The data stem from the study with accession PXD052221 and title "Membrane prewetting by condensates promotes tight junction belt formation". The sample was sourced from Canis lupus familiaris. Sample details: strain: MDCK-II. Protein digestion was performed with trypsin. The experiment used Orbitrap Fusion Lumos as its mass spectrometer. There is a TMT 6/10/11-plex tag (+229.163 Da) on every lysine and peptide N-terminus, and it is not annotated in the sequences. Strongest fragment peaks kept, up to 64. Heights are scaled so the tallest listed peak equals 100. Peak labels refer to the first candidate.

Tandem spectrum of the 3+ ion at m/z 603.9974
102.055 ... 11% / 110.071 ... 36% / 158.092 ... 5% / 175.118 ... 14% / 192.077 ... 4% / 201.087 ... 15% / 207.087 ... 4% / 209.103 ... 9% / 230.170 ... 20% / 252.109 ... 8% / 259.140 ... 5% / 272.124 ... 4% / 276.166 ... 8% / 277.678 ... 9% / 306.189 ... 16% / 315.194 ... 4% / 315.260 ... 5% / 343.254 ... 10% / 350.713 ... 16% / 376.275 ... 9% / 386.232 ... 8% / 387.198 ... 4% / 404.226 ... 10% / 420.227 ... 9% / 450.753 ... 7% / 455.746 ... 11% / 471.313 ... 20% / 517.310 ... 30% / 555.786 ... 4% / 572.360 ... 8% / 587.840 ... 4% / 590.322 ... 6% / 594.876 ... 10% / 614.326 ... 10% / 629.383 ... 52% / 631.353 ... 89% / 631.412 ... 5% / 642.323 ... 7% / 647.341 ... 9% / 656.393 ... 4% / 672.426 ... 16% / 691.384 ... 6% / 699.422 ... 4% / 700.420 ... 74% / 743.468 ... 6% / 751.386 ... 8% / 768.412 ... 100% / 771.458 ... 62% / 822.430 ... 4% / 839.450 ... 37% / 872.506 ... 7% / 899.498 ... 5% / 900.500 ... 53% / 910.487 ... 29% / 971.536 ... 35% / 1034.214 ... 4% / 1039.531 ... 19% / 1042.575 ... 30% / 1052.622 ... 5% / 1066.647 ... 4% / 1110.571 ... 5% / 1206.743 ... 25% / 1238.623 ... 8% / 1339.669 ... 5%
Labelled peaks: y_1 (175.118), y_2 (276.166), y_3 (404.226), y_4 (517.310), y_5 (631.353), y_6 (768.412), y_7 (839.450), y_7^2+ (420.227), y_8 (910.487), y_8^2+ (455.746), y_9 (1039.531), y_10 (1110.571), y_10^2+ (555.786), y_12 (1238.623), y_13 (1339.669), b_1 (343.254), b_2 (471.313), b_3 (572.360), b_4 (629.383), b_5 (700.420), b_6 (771.458), b_7 (900.500), b_8 (971.536), b_9 (1042.575), b_10^2+ (590.322), b_11^2+ (647.341), y_1-17 (158.092), y_2-17 (259.140), y_3-17 (387.198), y_5-17 (614.326), y_6-17 (751.386), y_7-17 (822.430), a_1 (315.260), a_5 (672.426), a_7 (872.506), internal AE (201.087), internal AH (209.103), internal HN (252.109), internal AAE (272.124), E immonium (102.055), H immonium (110.071), cleaved tag (230.170)
Sequence: LQTGAAEAAHNLQTR (very high)
Modified residues: only the fixed ones
Elemental formula: C73[13C]4H129N24[15N]O25
Mass error: +0.4 ppm
Intensity explained: 84%
Backbone bonds with an ion: 14 of 14
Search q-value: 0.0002
From protein: Rho guanine nucleotide exchange factor 28 (ARHGEF28, A0A8I3MXJ0)
Position in protein: 1693-1707
Observed mass: 1808.970 Da